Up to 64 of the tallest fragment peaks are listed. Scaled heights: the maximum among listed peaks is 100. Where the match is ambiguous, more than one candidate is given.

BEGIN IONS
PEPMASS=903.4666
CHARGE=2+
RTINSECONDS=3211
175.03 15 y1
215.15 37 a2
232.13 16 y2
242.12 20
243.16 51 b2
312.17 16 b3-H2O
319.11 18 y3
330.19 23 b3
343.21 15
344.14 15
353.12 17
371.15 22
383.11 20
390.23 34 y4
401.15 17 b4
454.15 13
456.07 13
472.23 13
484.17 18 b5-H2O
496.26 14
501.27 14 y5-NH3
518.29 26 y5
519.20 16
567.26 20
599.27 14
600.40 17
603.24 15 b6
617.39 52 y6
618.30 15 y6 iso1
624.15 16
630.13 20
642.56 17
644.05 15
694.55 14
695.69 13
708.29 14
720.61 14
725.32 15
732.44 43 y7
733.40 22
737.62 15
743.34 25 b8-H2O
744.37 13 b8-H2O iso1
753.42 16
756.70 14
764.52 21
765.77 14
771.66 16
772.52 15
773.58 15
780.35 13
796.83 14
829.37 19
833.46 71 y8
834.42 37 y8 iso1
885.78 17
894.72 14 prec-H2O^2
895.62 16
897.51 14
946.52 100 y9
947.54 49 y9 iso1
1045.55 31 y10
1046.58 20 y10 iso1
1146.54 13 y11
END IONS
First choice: IESATTGTVLTDVQASGR
Conf.: 99%
Modifications: none | Chemical formula: C74H128N22O30 | Intensity explained: 56% | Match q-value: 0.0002 | Order not fixed by the main ion series: I1-E2

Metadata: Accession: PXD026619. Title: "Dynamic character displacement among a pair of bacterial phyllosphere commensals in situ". Species in the dataset: Rhizobium sp. Leaf68 and Sphingomonas sp. Leaf257. Proteins were subjected to digestion with trypsin. The instrument was Orbitrap Fusion, and the fragmentation method was HCD. Low-resolution MS/MS; allow 0.5 m/z on fragment masses.